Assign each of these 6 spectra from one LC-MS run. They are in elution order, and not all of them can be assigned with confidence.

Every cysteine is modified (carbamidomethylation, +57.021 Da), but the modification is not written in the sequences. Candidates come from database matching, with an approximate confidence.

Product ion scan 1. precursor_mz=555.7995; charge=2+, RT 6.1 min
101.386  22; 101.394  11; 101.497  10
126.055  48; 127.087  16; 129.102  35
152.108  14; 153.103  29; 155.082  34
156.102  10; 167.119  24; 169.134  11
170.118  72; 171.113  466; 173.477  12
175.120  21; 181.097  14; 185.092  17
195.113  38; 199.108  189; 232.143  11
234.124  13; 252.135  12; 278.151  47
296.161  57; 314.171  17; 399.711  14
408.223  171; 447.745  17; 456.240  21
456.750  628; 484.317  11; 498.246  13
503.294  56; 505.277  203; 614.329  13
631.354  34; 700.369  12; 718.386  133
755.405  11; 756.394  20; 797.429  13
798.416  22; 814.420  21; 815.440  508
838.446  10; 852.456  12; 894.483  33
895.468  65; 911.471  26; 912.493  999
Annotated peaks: y1 +R at 175.120; y2 +G at 232.143; y4 +GK(+86.04) at 503.294; y5 +Q at 631.354; y6 +S at 718.386; y7 +P at 815.440; y7(2+) at 408.223; y8 +P at 912.493; y8(2+) at 456.750; y9(2+) +P at 505.277; b2 +TP at 199.108; b3 +P at 296.161; y5-NH3 at 614.329; y6-H2O at 700.369; y7-H2O at 797.429; y7-NH3 at 798.416; y7-NH3(2+) at 399.711; y8-H2O at 894.483; y8-NH3 at 895.468; y8-H2O(2+) at 447.745; b2-H2O at 181.097; b3-H2O at 278.151; a2 at 171.113; PP-CO internal at 167.119; PS internal at 185.092; PP internal at 195.113
Suggested sequence: TPPPSQGK(+86.04)GR
Match probability: 90%
Precursor mass error: +1.4 ppm; Protein: Isoform 4 of Myelin basic protein (Mbp, P04370-4); Position in protein: 122-131; Measured neutral mass: 1109.584 Da

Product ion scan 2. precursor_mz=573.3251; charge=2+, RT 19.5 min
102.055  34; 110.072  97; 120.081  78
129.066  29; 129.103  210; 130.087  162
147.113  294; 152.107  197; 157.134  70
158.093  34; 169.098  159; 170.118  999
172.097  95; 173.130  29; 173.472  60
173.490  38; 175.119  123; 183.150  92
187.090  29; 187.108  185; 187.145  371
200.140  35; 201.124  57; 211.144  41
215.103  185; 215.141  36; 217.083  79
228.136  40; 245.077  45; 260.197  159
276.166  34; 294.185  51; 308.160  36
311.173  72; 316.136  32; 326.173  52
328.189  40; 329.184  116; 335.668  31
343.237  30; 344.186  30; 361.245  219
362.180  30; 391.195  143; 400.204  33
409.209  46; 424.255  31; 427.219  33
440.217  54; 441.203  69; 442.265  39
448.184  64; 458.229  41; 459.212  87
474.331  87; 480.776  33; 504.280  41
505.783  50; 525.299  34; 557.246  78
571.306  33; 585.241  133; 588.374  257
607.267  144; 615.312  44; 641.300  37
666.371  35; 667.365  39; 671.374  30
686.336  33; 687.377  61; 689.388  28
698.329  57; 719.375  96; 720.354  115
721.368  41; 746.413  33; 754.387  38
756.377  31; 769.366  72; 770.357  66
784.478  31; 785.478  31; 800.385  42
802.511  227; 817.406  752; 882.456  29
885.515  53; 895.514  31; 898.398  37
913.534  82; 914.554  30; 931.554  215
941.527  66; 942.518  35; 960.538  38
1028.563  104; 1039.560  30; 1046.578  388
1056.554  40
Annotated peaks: no ion series assigned
Suggested sequence: not identified
Measured neutral mass: 1144.636 Da

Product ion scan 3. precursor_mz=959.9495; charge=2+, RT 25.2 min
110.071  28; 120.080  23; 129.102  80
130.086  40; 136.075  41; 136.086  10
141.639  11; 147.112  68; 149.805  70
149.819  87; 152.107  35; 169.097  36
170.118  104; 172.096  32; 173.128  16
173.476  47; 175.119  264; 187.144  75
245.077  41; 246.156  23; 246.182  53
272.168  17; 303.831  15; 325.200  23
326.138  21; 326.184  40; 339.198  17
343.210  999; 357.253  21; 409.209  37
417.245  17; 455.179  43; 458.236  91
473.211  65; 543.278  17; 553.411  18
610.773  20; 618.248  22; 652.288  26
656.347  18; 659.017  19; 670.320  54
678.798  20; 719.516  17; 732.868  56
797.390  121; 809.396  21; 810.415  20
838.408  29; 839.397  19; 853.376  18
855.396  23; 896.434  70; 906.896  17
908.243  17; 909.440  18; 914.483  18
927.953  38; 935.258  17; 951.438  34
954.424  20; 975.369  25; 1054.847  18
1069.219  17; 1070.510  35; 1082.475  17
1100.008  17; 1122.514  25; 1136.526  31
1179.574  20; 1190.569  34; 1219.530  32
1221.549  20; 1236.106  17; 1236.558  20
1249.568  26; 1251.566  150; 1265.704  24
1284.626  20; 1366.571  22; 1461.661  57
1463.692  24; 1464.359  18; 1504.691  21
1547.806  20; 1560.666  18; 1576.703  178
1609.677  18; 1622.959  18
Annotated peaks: no ion series assigned
Suggested sequence: no peptide assigned
Measured neutral mass: 1917.884 Da

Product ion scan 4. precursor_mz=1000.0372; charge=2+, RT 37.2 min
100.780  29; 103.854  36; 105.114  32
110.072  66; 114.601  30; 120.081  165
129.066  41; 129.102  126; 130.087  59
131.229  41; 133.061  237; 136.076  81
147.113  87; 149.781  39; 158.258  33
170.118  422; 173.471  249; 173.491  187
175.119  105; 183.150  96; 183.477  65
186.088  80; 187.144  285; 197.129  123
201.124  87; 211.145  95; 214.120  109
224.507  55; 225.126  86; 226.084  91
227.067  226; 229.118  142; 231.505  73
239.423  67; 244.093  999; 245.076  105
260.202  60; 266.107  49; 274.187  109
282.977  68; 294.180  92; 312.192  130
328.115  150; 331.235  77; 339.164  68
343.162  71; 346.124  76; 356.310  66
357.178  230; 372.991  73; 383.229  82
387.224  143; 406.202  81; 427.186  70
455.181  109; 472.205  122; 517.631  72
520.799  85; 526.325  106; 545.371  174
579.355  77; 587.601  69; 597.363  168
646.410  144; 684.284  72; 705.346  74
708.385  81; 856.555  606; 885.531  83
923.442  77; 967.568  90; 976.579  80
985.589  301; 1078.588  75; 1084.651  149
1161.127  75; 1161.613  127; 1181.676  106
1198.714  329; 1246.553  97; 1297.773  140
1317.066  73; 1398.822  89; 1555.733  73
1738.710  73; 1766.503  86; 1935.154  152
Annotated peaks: y1 +K at 147.113; y2 +I at 260.202; y3 +A at 331.235; y4 +K(+86.04) at 545.371; y5 +T at 646.410; y7 +PL at 856.555; y8 +E at 985.589; y9 +V at 1084.651; y10 +N at 1198.714; y11 +V at 1297.773; y12 +T at 1398.822; b2 +DQ at 244.093; b3 +L at 357.178; b4 +D at 472.205; y1-H2O at 129.102; y1-NH3 at 130.087; y8-H2O at 967.568; y10-NH3 at 1181.676; b2-H2O at 226.084; b2-NH3 at 227.067; b3-H2O at 339.164; b4-NH3 at 455.181; b6-H2O at 684.284; PL-CO internal at 183.150; TV internal at 201.124; PL internal at 211.145; VN internal at 214.120; LD internal at 229.118; DE internal at 245.076; PLT-H2O internal at 294.180; PLT internal at 312.192; DET-H2O internal at 328.115; NVE internal at 343.162; DET internal at 346.124; TK(+86.04)A internal at 387.224; PLTK(+86.04) internal at 526.325; PLTK(+86.04)A internal at 597.363
Suggested sequence: DQLDETVNVEPLTK(+86.04)AIK
Match probability: 90%
Precursor mass error: +3.9 ppm; Protein: Dynactin subunit 1 (Dctn1, O08788); Position in protein: 709-725; Measured neutral mass: 1998.060 Da

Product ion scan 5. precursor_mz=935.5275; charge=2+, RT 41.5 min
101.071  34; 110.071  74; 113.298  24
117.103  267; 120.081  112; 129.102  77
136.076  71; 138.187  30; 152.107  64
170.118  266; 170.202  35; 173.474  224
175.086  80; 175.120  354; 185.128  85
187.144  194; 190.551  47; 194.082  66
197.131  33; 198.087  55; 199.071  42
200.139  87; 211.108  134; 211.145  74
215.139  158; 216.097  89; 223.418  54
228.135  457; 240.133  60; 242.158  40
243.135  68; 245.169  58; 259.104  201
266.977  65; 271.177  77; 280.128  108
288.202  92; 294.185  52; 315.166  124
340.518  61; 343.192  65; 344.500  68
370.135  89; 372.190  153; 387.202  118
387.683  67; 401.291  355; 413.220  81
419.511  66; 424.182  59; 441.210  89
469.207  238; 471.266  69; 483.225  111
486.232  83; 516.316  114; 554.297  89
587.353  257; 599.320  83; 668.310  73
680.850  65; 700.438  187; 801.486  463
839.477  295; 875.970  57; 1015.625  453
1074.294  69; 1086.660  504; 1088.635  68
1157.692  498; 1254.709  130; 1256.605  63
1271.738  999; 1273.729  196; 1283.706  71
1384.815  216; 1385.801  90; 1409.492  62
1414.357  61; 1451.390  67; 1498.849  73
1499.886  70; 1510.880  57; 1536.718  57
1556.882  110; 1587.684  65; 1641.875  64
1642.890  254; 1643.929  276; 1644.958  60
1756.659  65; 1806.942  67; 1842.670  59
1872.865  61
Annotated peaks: y1 +R at 175.120; y2 +I at 288.202; y3 +I at 401.291; y4 +D at 516.316; y5 +A at 587.353; y6 +I at 700.438; y7 +T at 801.486; y8 +K(+86.04) at 1015.625; y9 +A at 1086.660; y10 +A at 1157.692; y11 +N at 1271.738; y12 +I at 1384.815; y13 +N at 1498.849; y15 +SG at 1642.890; b2 +VQ at 228.135; b3 +S at 315.166; b4 +G at 372.190; b5 +N at 486.232; b6 +I at 599.320; b12 at 1283.706; y2-NH3 at 271.177; y11-NH3 at 1254.709; b2-NH3 at 211.108; b5-NH3 at 469.207; b16-H2O(2+) at 839.477; a2 at 200.139; IA internal at 185.128; TI-CO internal at 187.144; TI-H2O internal at 197.131; QS-H2O internal at 198.087; TI internal at 215.139; QS internal at 216.097; SGN internal at 259.104; Imm-Q at 101.071
Suggested sequence: VQSGNINAAK(+86.04)TIADIIR
Match probability: 90%
Precursor mass error: +4.5 ppm; Measured neutral mass: 1869.040 Da

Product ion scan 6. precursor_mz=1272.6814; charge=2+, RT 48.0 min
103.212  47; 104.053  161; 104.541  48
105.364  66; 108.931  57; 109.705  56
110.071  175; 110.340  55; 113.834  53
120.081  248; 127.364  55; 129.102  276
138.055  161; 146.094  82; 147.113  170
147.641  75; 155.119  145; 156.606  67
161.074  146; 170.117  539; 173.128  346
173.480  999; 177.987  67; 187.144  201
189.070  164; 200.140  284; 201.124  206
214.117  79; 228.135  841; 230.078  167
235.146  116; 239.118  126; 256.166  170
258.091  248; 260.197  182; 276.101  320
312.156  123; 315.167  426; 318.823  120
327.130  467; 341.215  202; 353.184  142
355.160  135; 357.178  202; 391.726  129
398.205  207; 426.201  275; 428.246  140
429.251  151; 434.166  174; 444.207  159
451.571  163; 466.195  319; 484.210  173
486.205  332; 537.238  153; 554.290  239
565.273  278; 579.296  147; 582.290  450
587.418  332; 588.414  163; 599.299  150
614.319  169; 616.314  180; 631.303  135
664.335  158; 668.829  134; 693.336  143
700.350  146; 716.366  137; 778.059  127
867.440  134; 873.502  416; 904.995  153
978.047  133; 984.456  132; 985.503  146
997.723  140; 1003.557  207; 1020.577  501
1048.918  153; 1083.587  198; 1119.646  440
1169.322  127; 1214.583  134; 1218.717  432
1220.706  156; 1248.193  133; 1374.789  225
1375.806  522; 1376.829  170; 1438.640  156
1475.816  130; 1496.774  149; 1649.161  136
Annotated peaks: y4 at 587.418; y7 +GND at 873.502; y8 +F at 1020.577; y9 +V at 1119.646; y10 +V at 1218.717; y12 +GV at 1374.789; b2 +GM at 189.070; b3 +S at 276.101; b6 +LNL at 616.314; y8-NH3 at 1003.557; b3-H2O at 258.091; b5-NH3 at 486.205; a2 at 161.074; VGV internal at 256.166; SLN internal at 315.167; PDN internal at 327.130; NLE internal at 357.178; PDNV internal at 426.201; FGND internal at 434.166; PDNVGV internal at 582.290; Imm-M at 104.053; Imm-F at 120.081
Suggested sequence: GMSLNLEPDNVGVVVFGNDKLIK(+86.04)
Match probability: 55%
Competing matches: GMSLNLEPDNVGVVVFGNDK(+86.04)LIK [35%]
Protein: ATP synthase F(1) complex subunit alpha, mitochondrial (Atp5f1a, Q03265); Position in protein: 104-126; Measured neutral mass: 2543.348 Da

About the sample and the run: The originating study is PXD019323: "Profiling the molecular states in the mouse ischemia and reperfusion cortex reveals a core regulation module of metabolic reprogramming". The sample was sourced from Mus musculus. Brain tissue lysed in 8 M urea, reduced, alkylated, trypsin digested; lactylpeptides enriched with pan anti-lactyllysine antibody beads; nanoLC (EASY-nLC 1000, 15 cm C18) on Q Exactive Plus, DDA top 12. Protease: trypsin. Fragmentation: HCD; instrument: Q Exactive Plus.